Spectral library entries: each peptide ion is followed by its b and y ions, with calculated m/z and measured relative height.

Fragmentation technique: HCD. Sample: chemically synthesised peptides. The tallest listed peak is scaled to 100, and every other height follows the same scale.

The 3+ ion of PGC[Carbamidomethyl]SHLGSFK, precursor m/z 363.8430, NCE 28
147.113 61 y1
155.081 23 b2
270.105 52 b5++
294.181 12 y2
326.647 20 b6++
344.692 12 y6++
355.158 18 b7++
388.208 8 y7++
398.674 36 b8++
438.235 72 y4
468.224 13 y8++
496.735 100 y9++
539.203 48 b5
551.319 50 y5
688.378 12 y6
775.410 35 y7
796.341 9 b8

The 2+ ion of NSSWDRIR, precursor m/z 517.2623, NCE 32
175.119 100 y1
202.082 62 b2
280.169 4 y4++
288.203 28 y2
289.114 9 b3
373.209 12 y5++
416.725 34 y6++
444.304 70 y3
460.241 41 y7++
559.331 9 y4
590.221 13 b5
745.410 8 y5
746.322 46 b6
832.442 14 y6
859.406 28 b7

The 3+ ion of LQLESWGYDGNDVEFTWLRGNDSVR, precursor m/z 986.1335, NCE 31
175.119 10 y1
242.150 100 b2
274.187 2 y2
355.234 23 b3
361.219 37 y3
484.277 9 b4
571.309 2 b5
602.315 4 y10++
647.311 6 y6
675.849 10 y11++
740.371 4 y12++
757.388 3 b6
789.905 35 y13++
847.418 4 y14++
904.440 3 y15++
932.950 78 y16++
977.473 2 b8
990.464 33 y17++
1071.996 26 y18++
1092.500 6 b9
1100.506 95 y19++
1193.546 38 y20++
1237.062 54 y21++
1301.583 28 y22++
1358.125 38 y23++

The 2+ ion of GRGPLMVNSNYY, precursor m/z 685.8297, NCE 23
182.081 11 y1
214.130 2 b2
345.145 31 y2
356.202 1 b7++
413.224 3 b8++
456.740 3 b9++
459.187 3 y3
481.288 11 b5
513.761 21 b10++
595.293 100 b11++
612.329 22 b6
660.262 8 y5
711.397 39 b7
759.331 6 y6
825.440 19 b8
890.371 3 y7
912.472 13 b9
1026.515 51 b10
1157.530 2 y10
1189.578 11 b11

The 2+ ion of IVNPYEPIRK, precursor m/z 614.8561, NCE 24
147.113 8 y1
213.160 24 b2
327.203 33 b3
451.758 25 y7++
508.780 100 y8++
513.351 15 y4
558.314 11 y9++
642.393 6 y5
716.361 2 b6
805.457 4 y6
902.509 87 y7
1016.552 38 y8
1082.599 5 b9

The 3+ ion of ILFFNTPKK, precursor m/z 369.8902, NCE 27
147.113 9 y1
227.175 17 b2
275.208 4 y2
367.713 13 y6++
372.261 39 y3
441.248 47 y7++
473.308 16 y4
497.790 12 y8++
587.351 67 y5
734.420 100 y6
881.488 25 y7

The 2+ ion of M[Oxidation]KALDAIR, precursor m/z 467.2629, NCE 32
175.119 19 y1
276.138 22 b2
288.203 3 y2
294.179 1 y5++
323.665 1 b6++
347.175 17 b3
359.240 40 y3
393.745 11 y7++
460.259 2 b4
474.267 25 y4
575.286 3 b5
587.351 53 y5
646.323 2 b6
658.388 100 y6
759.407 1 b7
786.483 10 y7

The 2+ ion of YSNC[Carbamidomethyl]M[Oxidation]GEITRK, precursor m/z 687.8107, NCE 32
147.113 10 y1
251.103 35 b2
303.214 21 y2
365.146 14 b3
404.262 37 y3
505.742 52 y8++
517.346 52 y4
525.176 10 b4
562.763 99 y9++
606.279 85 y10++
646.388 21 y5
703.410 100 y6
850.445 50 y7
858.276 6 b7
1010.476 38 y8
1124.519 30 y9
1211.551 13 y10
1228.509 9 b10

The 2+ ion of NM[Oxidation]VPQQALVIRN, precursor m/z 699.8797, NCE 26
133.061 1 y1
262.086 68 b2
289.162 7 y2
361.154 34 b3
402.246 7 y3
458.207 1 b4
471.280 1 y8++
501.314 6 y4
519.806 17 y9++
569.341 8 y10++
586.265 1 b5
614.398 4 y5
633.853 2 b11++
642.858 1 y11++
685.436 5 y6
714.324 1 b6
785.361 1 b7
813.494 4 y7
898.445 2 b8
941.553 2 y8
997.514 2 b9
1038.605 100 y9
1110.598 1 b10
1137.674 11 y10

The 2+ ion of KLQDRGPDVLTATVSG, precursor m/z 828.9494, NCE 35
163.071 33 y2
242.186 8 b2
262.140 11 y3
363.187 4 y4
370.245 4 b3
455.741 100 b8++
485.272 11 b4
505.275 76 b9++
561.817 88 b10++
612.341 66 b11++
641.373 18 b5
647.859 54 b12++
648.356 20 y7
698.383 39 b13++
698.394 39 b6
747.917 7 b14++
910.474 93 b8
1009.543 51 b9
1122.627 42 b10
1172.627 5 y12
1223.674 8 b11
1294.711 15 b12
1395.759 4 b13

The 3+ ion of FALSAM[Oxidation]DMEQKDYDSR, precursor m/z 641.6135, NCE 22
175.119 1 y1
219.113 41 b2
262.151 12 y2
332.197 10 b3
377.178 1 y3
392.185 1 y6++
419.229 4 b4
456.215 1 y7++
490.266 2 b5
520.736 2 y8++
540.241 1 y4
586.256 3 y9++
637.301 1 b6
643.770 4 y10++
655.268 2 y5
692.300 1 b12++
717.287 11 y11++
752.328 1 b7
752.806 27 y12++
783.363 1 y6
796.322 90 y13++
831.345 6 b14++
852.864 100 y14++
883.369 1 b8
888.382 20 y15++

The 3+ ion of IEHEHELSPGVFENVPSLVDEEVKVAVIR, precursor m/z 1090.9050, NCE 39
175.119 29 y1
243.134 2 b2
288.203 9 y2
343.240 2 y6++
380.193 26 b3
387.271 6 y3
458.309 22 y4
488.230 14 b8++
509.235 31 b4
536.757 4 b9++
557.377 22 y5
565.267 41 b10++
579.330 3 y10++
614.801 25 b11++
628.864 5 y11++
646.294 32 b5
685.472 24 y6
688.336 10 b12++
752.857 5 b13++
775.337 57 b6
777.448 7 y14++
784.540 26 y7
888.421 42 b7
913.583 20 y8
975.453 53 b8
1042.625 46 y9
1129.527 22 b10
1157.652 39 y10
1228.596 21 b11
1256.721 30 y11
1369.805 8 y12
1375.664 4 b12
1456.837 15 y13
1504.707 4 b13
1553.890 100 y14
1618.750 7 b14

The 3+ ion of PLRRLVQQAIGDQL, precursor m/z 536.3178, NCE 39
132.102 73 y1
211.144 21 b2
432.282 15 b7++
496.312 39 b8++
531.830 62 b9++
588.372 12 b10++
616.330 10 y6
616.883 14 b11++
674.396 100 b12++
738.426 6 b13++